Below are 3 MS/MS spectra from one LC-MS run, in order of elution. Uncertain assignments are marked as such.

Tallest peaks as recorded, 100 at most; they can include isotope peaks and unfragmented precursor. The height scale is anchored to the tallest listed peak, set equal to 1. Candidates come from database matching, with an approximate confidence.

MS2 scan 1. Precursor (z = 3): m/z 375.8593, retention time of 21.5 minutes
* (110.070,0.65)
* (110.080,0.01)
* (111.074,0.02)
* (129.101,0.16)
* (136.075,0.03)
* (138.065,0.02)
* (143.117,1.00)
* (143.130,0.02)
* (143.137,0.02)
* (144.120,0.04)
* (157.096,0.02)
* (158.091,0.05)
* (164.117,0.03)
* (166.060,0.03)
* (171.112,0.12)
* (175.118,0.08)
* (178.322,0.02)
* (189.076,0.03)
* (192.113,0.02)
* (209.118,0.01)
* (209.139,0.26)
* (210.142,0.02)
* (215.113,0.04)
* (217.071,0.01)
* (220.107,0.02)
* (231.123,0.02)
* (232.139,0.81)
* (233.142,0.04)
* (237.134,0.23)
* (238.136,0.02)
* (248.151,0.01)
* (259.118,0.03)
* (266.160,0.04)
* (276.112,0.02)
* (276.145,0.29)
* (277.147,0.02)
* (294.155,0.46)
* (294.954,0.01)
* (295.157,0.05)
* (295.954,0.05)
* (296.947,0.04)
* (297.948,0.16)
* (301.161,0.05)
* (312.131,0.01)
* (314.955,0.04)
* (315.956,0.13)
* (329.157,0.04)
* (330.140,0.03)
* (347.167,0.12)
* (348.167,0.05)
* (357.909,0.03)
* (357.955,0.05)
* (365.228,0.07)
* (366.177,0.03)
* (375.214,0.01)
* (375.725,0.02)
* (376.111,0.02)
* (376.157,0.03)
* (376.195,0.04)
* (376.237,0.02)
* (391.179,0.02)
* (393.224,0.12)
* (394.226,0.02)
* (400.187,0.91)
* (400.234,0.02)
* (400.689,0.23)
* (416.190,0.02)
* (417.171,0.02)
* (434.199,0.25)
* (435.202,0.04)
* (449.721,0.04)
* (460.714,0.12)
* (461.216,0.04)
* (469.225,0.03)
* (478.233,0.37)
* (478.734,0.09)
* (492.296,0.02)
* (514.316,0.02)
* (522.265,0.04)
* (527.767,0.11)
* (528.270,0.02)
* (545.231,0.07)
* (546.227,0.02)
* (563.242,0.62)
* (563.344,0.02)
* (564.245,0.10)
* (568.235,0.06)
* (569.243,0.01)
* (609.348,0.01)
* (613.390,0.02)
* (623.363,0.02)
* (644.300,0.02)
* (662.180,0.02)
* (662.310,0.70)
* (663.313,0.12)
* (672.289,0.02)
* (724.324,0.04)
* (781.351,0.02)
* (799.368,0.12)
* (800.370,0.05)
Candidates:
1. AVGVHVESN[Deamidated]GR | 0.99
Bond coverage: 10 of 10
Order taken from the database: none
Peak annotations: 175.118 y1 +R, 232.139 y2 +G, 347.167 y3 +N[Deamidated], 434.199 y4 +S, 563.242 y5 +E, 662.310 y6 +V, 799.368 y7 +H, 400.187 y7++, 449.721 y8++ +V, 478.233 y9++ +G, 527.767 y10++ +V, 171.112 b2 +AV, 158.091 y1-NH3, 215.113 y2-NH3, 329.157 y3-H2O, 330.140 y3-NH3, 416.190 y4-H2O, 417.171 y4-NH3, 545.231 y5-H2O, 644.300 y6-H2O, 781.351 y7-H2O, 391.179 y7-H2O++, 469.225 y9-H2O++, 143.117 a2, 129.101 int VG-CO, 157.096 int VG, 209.139 int VH-CO, 237.134 int VH, 294.155 int GVH, 348.167 int HVE-H2O, 366.177 int HVE, 393.224 int VGVH, 110.070 imm(H), 111.074 imm(H) 13C, 144.120 a2 13C, 210.142 int VH-CO 13C, 233.142 y2 13C, 238.136 int VH 13C, 295.157 int GVH 13C, 394.226 int VGVH 13C, 400.689 y7++ 13C, 435.202 y4 13C, 478.734 y9++ 13C, 528.270 y10++ 13C, 564.245 y5 13C, 663.313 y6 13C, 800.370 y7 13C

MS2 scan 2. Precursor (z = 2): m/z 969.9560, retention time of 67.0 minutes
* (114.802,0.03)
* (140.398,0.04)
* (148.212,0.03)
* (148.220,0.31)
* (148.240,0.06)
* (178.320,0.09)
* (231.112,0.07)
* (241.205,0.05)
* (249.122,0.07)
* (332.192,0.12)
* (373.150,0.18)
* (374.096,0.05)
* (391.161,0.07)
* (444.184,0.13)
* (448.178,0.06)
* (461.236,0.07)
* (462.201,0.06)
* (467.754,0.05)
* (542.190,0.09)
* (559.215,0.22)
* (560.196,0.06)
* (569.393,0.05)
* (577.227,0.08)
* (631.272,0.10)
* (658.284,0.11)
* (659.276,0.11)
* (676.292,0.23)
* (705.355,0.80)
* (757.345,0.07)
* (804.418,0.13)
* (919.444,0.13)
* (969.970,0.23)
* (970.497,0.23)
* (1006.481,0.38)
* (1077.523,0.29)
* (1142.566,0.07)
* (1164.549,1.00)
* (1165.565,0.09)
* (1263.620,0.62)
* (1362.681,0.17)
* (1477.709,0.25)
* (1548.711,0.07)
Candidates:
1. EFNADVVSASDVPFEGGAK | 0.99
Bond coverage: 12 of 18
Order taken from the database: E1-N3, P13-F14, G16-K19
Peak annotations: 332.192 y4, 461.236 y5 +E, 705.355 y7 +PF, 804.418 y8 +V, 919.444 y9 +D, 1006.481 y10 +S, 1077.523 y11 +A, 1164.549 y12 +S, 1263.620 y13 +V, 1362.681 y14 +V, 1477.709 y15 +D, 391.161 b3 +EFN, 462.201 b4 +A, 577.227 b5 +D, 676.292 b6 +V, 373.150 b3-H2O, 444.184 b4-H2O, 559.215 b5-H2O, 560.196 b5-NH3, 658.284 b6-H2O, 659.276 b6-NH3, 757.345 b7-H2O, 249.122 a2, 448.178 int FNAD

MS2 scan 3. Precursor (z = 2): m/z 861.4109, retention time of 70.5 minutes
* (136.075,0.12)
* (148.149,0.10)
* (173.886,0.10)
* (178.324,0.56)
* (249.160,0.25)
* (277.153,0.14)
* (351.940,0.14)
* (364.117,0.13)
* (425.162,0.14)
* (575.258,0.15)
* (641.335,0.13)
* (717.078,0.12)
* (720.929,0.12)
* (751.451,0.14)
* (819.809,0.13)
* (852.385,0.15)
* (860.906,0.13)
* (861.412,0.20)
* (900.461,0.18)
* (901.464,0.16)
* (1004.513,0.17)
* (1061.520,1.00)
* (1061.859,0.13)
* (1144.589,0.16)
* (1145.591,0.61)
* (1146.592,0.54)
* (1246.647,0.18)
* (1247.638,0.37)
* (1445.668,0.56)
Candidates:
1. YLGC[Nethylmaleimide]VGSDSLADQLR | 0.60
2. other | 0.40
Peak annotations: 1004.513 y9, 1061.520 y10 +G, 1445.668 y13 +GC[Nethylmaleimide]V, 277.153 b2 +YL, 249.160 a2, 861.412 parent++, 136.075 imm(Y)

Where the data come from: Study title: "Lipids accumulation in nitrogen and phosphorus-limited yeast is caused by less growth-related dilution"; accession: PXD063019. Organisms in this study: Yarrowia lipolytica and Rhodotorula toruloides. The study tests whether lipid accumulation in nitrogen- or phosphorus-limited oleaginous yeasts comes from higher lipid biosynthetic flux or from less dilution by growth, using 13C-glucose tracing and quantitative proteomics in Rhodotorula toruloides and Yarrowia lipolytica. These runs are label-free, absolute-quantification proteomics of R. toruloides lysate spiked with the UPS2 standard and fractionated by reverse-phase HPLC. Experimental condition: strain: IFO0880; material: cells; method: label-free data-dependent acquisition, Orbitrap Fusion Lumos. Enzyme: trypsin. Fragmentation method: HCD.